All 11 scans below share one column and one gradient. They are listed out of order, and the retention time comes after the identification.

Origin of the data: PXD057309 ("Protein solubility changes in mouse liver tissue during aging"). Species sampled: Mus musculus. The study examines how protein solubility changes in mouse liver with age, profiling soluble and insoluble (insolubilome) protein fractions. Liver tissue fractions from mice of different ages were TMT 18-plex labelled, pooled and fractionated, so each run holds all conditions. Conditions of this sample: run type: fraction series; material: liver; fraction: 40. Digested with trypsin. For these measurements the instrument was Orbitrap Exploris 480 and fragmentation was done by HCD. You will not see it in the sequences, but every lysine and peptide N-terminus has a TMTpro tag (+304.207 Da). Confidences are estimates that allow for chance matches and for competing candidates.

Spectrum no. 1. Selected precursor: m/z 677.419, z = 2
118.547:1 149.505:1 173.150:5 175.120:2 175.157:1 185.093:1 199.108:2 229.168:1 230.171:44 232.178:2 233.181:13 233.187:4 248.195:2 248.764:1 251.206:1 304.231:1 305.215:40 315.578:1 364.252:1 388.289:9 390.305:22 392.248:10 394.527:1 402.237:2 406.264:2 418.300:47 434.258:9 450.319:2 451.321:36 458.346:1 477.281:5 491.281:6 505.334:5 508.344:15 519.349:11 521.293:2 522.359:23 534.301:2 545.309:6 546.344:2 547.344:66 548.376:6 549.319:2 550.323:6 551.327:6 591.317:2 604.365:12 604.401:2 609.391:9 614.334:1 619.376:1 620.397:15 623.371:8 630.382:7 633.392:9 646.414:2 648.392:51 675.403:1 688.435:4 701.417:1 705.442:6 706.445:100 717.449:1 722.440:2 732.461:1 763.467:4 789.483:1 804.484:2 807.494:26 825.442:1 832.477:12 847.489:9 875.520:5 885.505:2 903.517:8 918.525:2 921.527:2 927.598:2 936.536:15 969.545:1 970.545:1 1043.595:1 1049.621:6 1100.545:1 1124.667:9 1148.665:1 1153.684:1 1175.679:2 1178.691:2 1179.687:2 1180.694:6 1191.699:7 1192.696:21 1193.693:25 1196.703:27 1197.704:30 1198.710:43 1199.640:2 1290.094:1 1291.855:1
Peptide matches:
#1 LETPSAK	0.99
Identified fragments: 185.093 is internal PS, 199.108 is internal TP, 305.215 is intact tag, 390.305 is a_1, 418.300 is b_1, 451.321 is y_1, 505.334 is y_2-NH3, 519.349 is a_2, 522.359 is y_2, 547.344 is b_2, 609.391 is y_3, 620.397 is a_3, 630.382 is b_3-H2O, 648.392 is b_3, 688.435 is y_4-H2O, 706.445 is y_4, 789.483 is y_5-H2O, 804.484 is a_5, 807.494 is y_5, 832.477 is b_5, 875.520 is a_6, 885.505 is b_6-H2O, 903.517 is b_6, 918.525 is y_6-H2O, 936.536 is y_6
Likely also present: SIQVDGK (2+), giving 508.344 is y_2, 623.371 is y_3, 633.392 is b_3, 722.440 is y_4, 732.461 is b_4, 847.489 is b_5
Retention time: 23.5 min

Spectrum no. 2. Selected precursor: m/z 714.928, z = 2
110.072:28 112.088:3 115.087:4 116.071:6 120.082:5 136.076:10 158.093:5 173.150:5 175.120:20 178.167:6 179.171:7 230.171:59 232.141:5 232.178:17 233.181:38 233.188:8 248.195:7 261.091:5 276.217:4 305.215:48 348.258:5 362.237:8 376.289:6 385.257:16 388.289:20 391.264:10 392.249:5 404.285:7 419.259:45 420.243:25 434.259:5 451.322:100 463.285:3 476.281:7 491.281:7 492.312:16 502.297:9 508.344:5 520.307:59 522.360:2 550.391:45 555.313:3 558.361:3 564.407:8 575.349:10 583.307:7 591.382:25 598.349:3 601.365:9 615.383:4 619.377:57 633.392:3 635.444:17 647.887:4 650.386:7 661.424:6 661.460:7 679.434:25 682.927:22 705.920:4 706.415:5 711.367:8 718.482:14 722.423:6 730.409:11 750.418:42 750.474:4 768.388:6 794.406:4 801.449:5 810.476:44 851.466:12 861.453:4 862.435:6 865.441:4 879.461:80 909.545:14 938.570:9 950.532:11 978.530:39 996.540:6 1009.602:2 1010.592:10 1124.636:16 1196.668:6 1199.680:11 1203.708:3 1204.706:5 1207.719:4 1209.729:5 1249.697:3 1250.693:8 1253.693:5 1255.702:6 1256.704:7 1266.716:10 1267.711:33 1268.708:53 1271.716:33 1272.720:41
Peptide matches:
#1 NTVMEVK	0.99
Identified fragments: 261.091 is internal ME, 305.215 is intact tag, 391.264 is a_1, 419.259 is b_1, 451.322 is y_1, 492.312 is a_2, 502.297 is b_2-H2O, 520.307 is b_2, 550.391 is y_2, 591.382 is a_3, 601.365 is b_3-H2O, 619.377 is b_3, 661.424 is y_3-H2O, 679.434 is y_3, 705.920 is prec-H2O++, 706.415 is prec-NH3++, 722.423 is a_4, 750.418 is b_4, 810.476 is y_4, 851.466 is a_5, 861.453 is b_5-H2O, 862.435 is b_5-NH3, 879.461 is b_5, 909.545 is y_5, 950.532 is a_6, 978.530 is b_6, 1010.592 is y_6
Retention time: 26.8 min

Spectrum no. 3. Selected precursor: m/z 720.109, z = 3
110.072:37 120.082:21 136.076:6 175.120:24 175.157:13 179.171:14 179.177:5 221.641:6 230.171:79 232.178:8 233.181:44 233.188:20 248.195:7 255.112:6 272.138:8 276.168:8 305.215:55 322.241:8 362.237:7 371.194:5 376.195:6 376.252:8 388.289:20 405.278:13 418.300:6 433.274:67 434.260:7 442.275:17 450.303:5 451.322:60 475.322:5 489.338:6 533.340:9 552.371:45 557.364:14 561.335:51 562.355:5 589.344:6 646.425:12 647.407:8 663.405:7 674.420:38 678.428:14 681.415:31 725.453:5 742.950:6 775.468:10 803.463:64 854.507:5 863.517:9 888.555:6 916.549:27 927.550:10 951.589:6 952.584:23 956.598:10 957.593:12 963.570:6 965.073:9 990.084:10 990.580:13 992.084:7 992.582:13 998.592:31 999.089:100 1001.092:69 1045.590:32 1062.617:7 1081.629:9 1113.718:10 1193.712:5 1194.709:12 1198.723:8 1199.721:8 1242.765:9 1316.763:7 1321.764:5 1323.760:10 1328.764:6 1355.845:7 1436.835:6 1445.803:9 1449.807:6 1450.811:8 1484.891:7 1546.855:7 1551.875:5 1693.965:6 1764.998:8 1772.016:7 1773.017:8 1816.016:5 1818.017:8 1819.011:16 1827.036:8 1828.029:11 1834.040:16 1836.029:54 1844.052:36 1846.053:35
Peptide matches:
#1 QQLELEKETK	0.90
Identified fragments: 305.215 is intact tag, 371.194 is internal QLE, 405.278 is a_1, 433.274 is b_1, 451.322 is y_1, 533.340 is a_2, 552.371 is y_2, 557.364 is y_4++, 561.335 is b_2, 646.425 is a_3, 663.405 is y_3-H2O, 674.420 is b_3, 678.428 is y_6++, 681.415 is y_3, 742.950 is y_7++, 775.468 is a_4, 803.463 is b_4, 863.517 is y_9++, 888.555 is a_5, 916.549 is b_5, 1045.590 is b_6, 1113.718 is y_4, 1242.765 is y_5, 1355.845 is y_6, 1484.891 is y_7
Retention time: 30.6 min

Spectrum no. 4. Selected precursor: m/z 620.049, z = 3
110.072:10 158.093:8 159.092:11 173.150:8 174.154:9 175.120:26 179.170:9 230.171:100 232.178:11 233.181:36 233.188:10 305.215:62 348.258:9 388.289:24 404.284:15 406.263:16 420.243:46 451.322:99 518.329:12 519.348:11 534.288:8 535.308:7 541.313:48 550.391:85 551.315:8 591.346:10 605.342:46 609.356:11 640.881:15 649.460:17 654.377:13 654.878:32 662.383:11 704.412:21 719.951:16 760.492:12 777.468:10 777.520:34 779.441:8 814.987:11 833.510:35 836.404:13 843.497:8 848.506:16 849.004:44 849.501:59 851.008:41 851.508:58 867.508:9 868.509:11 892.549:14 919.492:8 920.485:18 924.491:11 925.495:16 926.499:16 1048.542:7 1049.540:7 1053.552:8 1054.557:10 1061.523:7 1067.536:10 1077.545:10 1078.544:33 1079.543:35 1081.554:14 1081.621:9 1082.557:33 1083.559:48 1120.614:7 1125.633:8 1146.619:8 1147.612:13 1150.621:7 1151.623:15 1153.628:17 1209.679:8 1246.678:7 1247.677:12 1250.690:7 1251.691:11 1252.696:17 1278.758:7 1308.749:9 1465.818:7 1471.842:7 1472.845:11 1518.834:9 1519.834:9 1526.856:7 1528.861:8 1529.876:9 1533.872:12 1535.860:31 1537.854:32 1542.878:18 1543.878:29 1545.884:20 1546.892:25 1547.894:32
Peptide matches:
#1 DNKDQVVK	0.99
Identified fragments: 305.215 is intact tag, 420.243 is b_1, 451.322 is y_1, 534.288 is b_2, 541.313 is b_4++, 550.391 is y_2, 605.342 is b_5++, 649.460 is y_3, 654.878 is b_6++, 662.383 is internal NKD, 704.412 is b_7++, 719.951 is y_7++, 760.492 is y_4-NH3, 777.520 is y_4, 892.549 is y_5, 1081.621 is b_4, 1209.679 is b_5, 1308.749 is b_6
Retention time: 16.4 min

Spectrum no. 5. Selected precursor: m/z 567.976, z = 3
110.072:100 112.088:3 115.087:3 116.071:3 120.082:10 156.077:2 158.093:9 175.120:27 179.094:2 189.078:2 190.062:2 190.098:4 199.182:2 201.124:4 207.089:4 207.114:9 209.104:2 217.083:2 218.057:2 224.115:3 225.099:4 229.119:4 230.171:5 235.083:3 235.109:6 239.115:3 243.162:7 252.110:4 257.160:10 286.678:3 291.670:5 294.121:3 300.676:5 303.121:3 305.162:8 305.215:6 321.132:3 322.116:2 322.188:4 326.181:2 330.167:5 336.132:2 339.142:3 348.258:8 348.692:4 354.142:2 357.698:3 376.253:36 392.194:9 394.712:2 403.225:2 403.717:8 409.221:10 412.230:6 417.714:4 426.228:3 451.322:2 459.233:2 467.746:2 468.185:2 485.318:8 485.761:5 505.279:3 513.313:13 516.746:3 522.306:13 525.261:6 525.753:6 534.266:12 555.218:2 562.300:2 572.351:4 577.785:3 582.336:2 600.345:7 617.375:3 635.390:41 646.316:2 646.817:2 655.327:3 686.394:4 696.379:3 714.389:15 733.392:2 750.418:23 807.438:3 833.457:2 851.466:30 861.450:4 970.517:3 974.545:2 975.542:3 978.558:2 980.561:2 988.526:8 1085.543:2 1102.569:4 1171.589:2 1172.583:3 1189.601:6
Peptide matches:
#1 AHSNHTDIISFR	0.99
Identified fragments: 110.072 is Imm-H, 112.088 is Imm-R-NH3, 120.082 is Imm-F, 158.093 is y_1-NH3, 175.120 is y_1, 201.124 is internal IS, 207.089 is internal HS-H2O, 207.114 is internal SF-CO, 217.083 is internal TD, 224.115 is internal NH-CO, 225.099 is internal HS, 229.119 is internal DI, 235.109 is internal SF, 239.115 is internal HT, 252.110 is internal NH, 257.160 is b_2++, 291.670 is b_3-H2O++, 300.676 is b_3++, 305.162 is y_2-NH3, 305.215 is intact tag, 321.132 is internal HSN-H2O, 322.188 is y_2, 330.167 is internal TDI, 336.132 is internal HTD-H2O, 339.142 is internal HSN, 348.258 is a_1, 348.692 is b_4-H2O++, 354.142 is internal HTD, 357.698 is b_4++, 376.253 is b_1, 392.194 is y_3-NH3, 409.221 is y_3, 417.714 is b_5-NH3++, 426.228 is b_5++, 467.746 is b_6-H2O++, 468.185 is internal NHTD, 485.318 is a_2, 485.761 is y_8-H2O++, 505.279 is y_4-NH3, 513.313 is b_2, 522.306 is y_4, 525.261 is b_7-H2O++, 525.753 is b_7-NH3++, 534.266 is b_7++, 562.300 is prec-NH3+++, 572.351 is a_3, 582.336 is b_3-H2O, 600.345 is b_3, 617.375 is y_5-H2O, 635.390 is y_5, 655.327 is y_11-NH3++, 686.394 is a_4, 696.379 is b_4-H2O, 714.389 is b_4, 733.392 is y_6-NH3, 750.418 is y_6, 833.457 is y_7-H2O, 851.466 is y_7, 970.517 is y_8-H2O, 988.526 is y_8, 1085.543 is y_9-NH3, 1102.569 is y_9, 1171.589 is y_10-H2O, 1172.583 is y_10-NH3, 1189.601 is y_10
Retention time: 16.5 min

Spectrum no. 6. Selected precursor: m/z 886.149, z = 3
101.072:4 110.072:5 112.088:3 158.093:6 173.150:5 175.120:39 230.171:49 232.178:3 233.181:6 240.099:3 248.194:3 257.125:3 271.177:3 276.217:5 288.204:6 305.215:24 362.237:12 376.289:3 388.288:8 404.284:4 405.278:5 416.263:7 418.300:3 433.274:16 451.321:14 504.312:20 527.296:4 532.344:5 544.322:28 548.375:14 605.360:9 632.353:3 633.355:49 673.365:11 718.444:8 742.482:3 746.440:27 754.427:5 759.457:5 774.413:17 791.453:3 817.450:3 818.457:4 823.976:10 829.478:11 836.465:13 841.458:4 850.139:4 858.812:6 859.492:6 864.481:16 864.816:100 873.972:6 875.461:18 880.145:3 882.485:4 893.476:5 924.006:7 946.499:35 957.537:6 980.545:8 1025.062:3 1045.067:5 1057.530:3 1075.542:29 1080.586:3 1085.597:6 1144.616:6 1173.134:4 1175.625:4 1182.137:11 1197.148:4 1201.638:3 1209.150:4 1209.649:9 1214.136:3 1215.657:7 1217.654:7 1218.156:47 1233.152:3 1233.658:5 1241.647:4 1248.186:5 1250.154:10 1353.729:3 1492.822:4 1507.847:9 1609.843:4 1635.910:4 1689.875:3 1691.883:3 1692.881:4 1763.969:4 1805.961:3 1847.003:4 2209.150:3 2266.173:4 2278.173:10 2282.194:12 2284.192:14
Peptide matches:
#1 GAAELM[Oxidation]QQKEATTEQQLR	0.99
Identified fragments: 101.072 is Imm-Q, 112.088 is Imm-R-NH3, 158.093 is y_1-NH3, 175.120 is y_1, 257.125 is internal QQ, 271.177 is y_2-NH3, 288.204 is y_2, 305.215 is intact tag, 362.237 is b_1, 405.278 is a_2, 416.263 is y_3, 433.274 is b_2, 504.312 is b_3, 527.296 is y_4-NH3, 544.322 is y_4, 605.360 is a_4, 633.355 is b_4, 673.365 is y_5, 718.444 is a_5, 746.440 is b_5, 754.427 is y_10++, 774.413 is y_6, 791.453 is b_9++, 818.457 is y_11++, 829.478 is b_6-CH4SO, 836.465 is internal M[Oxidation]QQK, 864.816 is prec-CH4SO+++, 873.972 is y_12-NH3++, 875.461 is y_7, 880.145 is prec-H2O+++, 882.485 is y_12++, 893.476 is b_6, 946.499 is y_8, 957.537 is b_7-CH4SO, 1057.530 is y_9-H2O, 1075.542 is y_9, 1085.597 is b_8-CH4SO, 1233.152 is b_17-NH3++, 1233.658 is b_17-NH3++ isotope, 1507.847 is y_10, 1635.910 is y_11, 1763.969 is y_12, 1847.003 is y_13-CH4SO, 2278.173 is y_17-NH3
Retention time: 40.6 min

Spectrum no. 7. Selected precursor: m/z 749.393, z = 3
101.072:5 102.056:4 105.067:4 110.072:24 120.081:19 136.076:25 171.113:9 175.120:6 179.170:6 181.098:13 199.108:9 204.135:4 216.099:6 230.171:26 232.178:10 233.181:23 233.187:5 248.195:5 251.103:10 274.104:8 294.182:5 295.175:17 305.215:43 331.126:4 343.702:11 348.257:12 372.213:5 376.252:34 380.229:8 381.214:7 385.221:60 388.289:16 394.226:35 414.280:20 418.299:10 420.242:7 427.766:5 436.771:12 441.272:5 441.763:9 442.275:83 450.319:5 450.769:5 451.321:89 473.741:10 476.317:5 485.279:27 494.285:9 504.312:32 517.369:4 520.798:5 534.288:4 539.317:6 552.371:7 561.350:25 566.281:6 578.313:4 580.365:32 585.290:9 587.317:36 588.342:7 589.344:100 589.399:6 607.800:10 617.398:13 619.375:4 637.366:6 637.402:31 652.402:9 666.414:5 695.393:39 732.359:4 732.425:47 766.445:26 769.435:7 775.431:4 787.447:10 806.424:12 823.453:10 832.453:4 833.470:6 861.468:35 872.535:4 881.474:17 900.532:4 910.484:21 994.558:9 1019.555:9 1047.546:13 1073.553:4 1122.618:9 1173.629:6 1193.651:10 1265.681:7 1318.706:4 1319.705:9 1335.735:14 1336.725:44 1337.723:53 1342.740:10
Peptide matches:
#1 HFPTISADYSQDEK	0.99
Identified fragments: 101.072 is Imm-Q, 102.056 is Imm-E, 110.072 is Imm-H, 120.081 is Imm-F, 136.076 is Imm-Y, 171.113 is internal PT-CO, 181.098 is internal PT-H2O, 199.108 is internal PT, 216.099 is internal SQ, 251.103 is internal YS, 274.104 is internal SAD, 295.175 is b_2++, 305.215 is intact tag, 331.126 is internal SQD, 343.702 is b_3++, 385.221 is b_4-H2O++, 394.226 is b_4++, 414.280 is a_1, 441.763 is b_5-H2O++, 442.275 is b_1, 450.769 is b_5++, 451.321 is y_1, 485.279 is b_6-H2O++, 494.285 is b_6++, 520.798 is b_7-H2O++, 561.350 is a_2, 578.313 is b_8-H2O++, 580.365 is y_2, 585.290 is internal PTISAD, 587.317 is b_8++, 589.344 is b_2, 695.393 is y_3, 769.435 is b_4-H2O, 787.447 is b_4, 806.424 is y_4-NH3, 823.453 is y_4, 872.535 is a_5, 900.532 is b_5, 910.484 is y_5, 1073.553 is y_6, 1173.629 is b_8
Likely also present: AQLDEWK (2+), giving 504.312 is b_2, 617.398 is b_3, 637.402 is y_2, 732.425 is b_4, 766.445 is y_3, 861.468 is b_5, 881.474 is y_4, 994.558 is y_5, 1047.546 is b_6, 1122.618 is y_6
Retention time: 37.5 min

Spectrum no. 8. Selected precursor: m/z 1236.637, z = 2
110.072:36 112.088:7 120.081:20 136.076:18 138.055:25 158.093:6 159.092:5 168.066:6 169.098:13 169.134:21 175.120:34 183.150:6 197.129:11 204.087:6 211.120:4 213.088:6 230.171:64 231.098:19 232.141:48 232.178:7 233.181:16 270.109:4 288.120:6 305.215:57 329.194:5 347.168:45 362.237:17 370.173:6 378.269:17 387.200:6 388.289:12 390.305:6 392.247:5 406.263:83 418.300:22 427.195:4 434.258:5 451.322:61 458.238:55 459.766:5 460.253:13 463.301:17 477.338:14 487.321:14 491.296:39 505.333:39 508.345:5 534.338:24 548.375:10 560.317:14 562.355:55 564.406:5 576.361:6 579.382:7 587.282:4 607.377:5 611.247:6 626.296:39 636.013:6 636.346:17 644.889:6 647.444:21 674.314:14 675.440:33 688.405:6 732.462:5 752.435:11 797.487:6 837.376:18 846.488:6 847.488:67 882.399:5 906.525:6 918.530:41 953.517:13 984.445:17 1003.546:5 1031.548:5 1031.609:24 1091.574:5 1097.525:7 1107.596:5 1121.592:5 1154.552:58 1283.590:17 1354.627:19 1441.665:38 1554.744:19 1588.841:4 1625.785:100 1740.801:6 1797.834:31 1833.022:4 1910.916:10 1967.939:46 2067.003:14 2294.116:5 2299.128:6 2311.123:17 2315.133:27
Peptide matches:
#1 TVGLGDAISAEGLFYSEARPD	0.99
Identified fragments: 112.088 is Imm-R-NH3, 120.081 is Imm-F, 136.076 is Imm-Y, 213.088 is y_2-H2O, 231.098 is y_2, 270.109 is internal SAE-H2O, 288.120 is internal SAE, 305.215 is intact tag, 370.173 is y_3-NH3, 378.269 is a_1, 387.200 is y_3, 406.263 is b_1, 458.238 is y_4, 477.338 is a_2, 487.321 is b_2-H2O, 505.333 is b_2, 562.355 is b_3, 587.282 is y_5, 647.444 is a_4, 674.314 is y_6, 675.440 is b_4, 732.462 is b_5, 837.376 is y_7, 847.488 is b_6, 918.530 is b_7, 984.445 is y_8, 1031.609 is b_8, 1097.525 is y_9, 1121.592 is b_19++, 1154.552 is y_10, 1283.590 is y_11, 1354.627 is y_12, 1441.665 is y_13, 1554.744 is y_14, 1625.785 is y_15, 1740.801 is y_16, 1797.834 is y_17, 1910.916 is y_18, 1967.939 is y_19, 2067.003 is y_20
Retention time: 80.7 min

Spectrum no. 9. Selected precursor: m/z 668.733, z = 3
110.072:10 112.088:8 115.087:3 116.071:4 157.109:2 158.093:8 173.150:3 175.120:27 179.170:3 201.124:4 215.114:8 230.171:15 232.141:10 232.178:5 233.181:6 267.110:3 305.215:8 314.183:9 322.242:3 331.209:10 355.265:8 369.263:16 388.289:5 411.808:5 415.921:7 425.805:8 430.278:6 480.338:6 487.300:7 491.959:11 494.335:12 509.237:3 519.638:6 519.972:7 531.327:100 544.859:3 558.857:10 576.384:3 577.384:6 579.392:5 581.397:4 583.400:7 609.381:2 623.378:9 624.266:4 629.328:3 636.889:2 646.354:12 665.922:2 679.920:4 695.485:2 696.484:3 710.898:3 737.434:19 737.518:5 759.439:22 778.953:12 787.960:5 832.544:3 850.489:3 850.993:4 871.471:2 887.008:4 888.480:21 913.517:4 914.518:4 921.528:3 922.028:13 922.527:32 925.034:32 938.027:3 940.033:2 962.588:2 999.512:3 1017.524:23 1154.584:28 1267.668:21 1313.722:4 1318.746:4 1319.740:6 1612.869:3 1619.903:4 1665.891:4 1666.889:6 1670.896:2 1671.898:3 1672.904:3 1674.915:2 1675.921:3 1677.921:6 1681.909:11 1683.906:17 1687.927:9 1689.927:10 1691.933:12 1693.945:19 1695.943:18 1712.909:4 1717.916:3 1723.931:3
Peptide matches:
#1 KIHEELDTVVGR	0.99
Identified fragments: 110.072 is Imm-H, 112.088 is Imm-R-NH3, 157.109 is y_1-H2O, 158.093 is y_1-NH3, 175.120 is y_1, 201.124 is internal TV, 215.114 is y_2-NH3, 232.141 is y_2, 267.110 is internal HE, 305.215 is intact tag, 314.183 is y_3-NH3, 331.209 is y_3, 369.263 is b_1++, 425.805 is b_2++, 430.278 is y_4, 494.335 is b_3++, 509.237 is internal IHEE, 531.327 is y_5, 558.857 is b_4++, 623.378 is b_5++, 629.328 is y_6-NH3, 646.354 is y_6, 679.920 is b_6++, 737.434 is b_7++, 737.518 is b_1, 759.439 is y_7, 778.953 is b_8-H2O++, 787.960 is b_8++, 888.480 is y_8, 999.512 is y_9-H2O, 1017.524 is y_9, 1154.584 is y_10, 1267.668 is y_11
Retention time: 31.7 min

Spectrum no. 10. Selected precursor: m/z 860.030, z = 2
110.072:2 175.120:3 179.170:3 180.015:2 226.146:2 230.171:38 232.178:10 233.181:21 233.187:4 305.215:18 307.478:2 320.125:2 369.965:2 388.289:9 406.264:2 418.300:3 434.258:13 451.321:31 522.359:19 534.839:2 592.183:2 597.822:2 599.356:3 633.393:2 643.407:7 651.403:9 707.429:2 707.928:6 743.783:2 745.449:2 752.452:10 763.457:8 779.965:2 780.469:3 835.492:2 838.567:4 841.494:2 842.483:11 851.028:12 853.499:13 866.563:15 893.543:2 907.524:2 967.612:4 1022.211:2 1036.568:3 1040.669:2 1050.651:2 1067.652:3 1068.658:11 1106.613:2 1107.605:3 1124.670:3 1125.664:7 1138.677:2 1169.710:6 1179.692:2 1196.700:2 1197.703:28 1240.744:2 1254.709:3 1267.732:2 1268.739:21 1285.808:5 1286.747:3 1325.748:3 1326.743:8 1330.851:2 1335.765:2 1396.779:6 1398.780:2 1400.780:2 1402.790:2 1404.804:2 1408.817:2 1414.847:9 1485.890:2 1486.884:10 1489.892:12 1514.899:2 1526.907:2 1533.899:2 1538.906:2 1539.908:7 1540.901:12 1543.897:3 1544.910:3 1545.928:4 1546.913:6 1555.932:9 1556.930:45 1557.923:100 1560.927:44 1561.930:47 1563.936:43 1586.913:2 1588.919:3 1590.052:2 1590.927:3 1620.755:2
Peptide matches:
#1 EKTTEAK	0.99
Identified fragments: 305.215 is intact tag, 406.264 is a_1, 434.258 is b_1, 451.321 is y_1, 522.359 is y_2, 534.839 is b_4++, 599.356 is b_5++, 633.393 is y_3-H2O, 643.407 is y_6++, 651.403 is y_3, 752.452 is y_4, 835.492 is y_5-H2O, 838.567 is a_2, 851.028 is prec-H2O++, 853.499 is y_5, 866.563 is b_2, 967.612 is b_3, 1040.669 is a_4, 1050.651 is b_4-H2O, 1068.658 is b_4, 1169.710 is a_5, 1179.692 is b_5-H2O, 1197.703 is b_5, 1240.744 is a_6, 1268.739 is b_6, 1285.808 is y_6
Retention time: 11.1 min

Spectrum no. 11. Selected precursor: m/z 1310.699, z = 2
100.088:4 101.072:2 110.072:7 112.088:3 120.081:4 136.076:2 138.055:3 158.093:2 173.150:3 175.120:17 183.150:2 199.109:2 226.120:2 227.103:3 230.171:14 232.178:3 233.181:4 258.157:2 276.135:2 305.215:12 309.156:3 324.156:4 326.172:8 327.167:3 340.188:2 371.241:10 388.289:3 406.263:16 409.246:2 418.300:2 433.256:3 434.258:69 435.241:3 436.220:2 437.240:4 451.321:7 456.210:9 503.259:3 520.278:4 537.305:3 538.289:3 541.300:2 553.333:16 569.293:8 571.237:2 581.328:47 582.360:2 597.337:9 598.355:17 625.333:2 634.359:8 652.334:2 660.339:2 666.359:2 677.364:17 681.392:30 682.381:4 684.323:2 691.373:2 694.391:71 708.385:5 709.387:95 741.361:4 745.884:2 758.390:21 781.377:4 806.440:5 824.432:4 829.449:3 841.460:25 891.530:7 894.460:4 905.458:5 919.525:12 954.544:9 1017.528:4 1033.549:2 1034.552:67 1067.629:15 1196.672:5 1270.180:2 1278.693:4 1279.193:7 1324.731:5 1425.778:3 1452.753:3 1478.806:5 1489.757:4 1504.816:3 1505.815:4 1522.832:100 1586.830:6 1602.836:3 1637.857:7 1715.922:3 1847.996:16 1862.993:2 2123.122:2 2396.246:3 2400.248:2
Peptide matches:
#1 EFQPLDPTQELIFPPELM[Oxidation]R	0.99
Identified fragments: 101.072 is Imm-Q, 112.088 is Imm-R-NH3, 120.081 is Imm-F, 158.093 is y_1-NH3, 175.120 is y_1, 199.109 is internal PT, 226.120 is internal QP, 227.103 is internal PE, 258.157 is y_2-CH4SO, 276.135 is internal FQ, 305.215 is intact tag, 309.156 is internal PTQ-H2O, 324.156 is internal PPE, 326.172 is internal PLD, 327.167 is internal PTQ, 340.188 is internal PEL, 371.241 is y_3-CH4SO, 406.263 is a_1, 434.258 is b_1, 435.241 is y_3, 437.240 is internal PPEL, 456.210 is internal PTQE, 553.333 is a_2, 569.293 is internal PTQEL, 581.328 is b_2, 597.337 is y_5-CH4SO, 652.334 is internal PLDPTQ, 681.392 is a_3, 682.381 is internal PTQELI, 691.373 is b_3-H2O, 694.391 is y_6-CH4SO, 709.387 is b_3, 741.361 is y_6-NH3, 758.390 is y_6, 806.440 is b_4, 841.460 is y_7-CH4SO, 891.530 is a_5, 905.458 is y_7, 919.525 is b_5, 954.544 is y_8-CH4SO, 1017.528 is b_6-NH3, 1034.552 is b_6, 1067.629 is y_9-CH4SO, 1196.672 is y_10-CH4SO, 1278.693 is prec-CH4SO++, 1279.193 is prec-CH4SO++ isotope, 1324.731 is y_11-CH4SO, 1425.778 is y_12-CH4SO, 1489.757 is b_10, 1522.832 is y_13-CH4SO, 1586.830 is y_13, 1602.836 is b_11, 1637.857 is y_14-CH4SO, 1715.922 is b_12, 1847.996 is y_16-CH4SO, 1862.993 is b_13, 2123.122 is y_18-CH4SO
Retention time: 91.6 min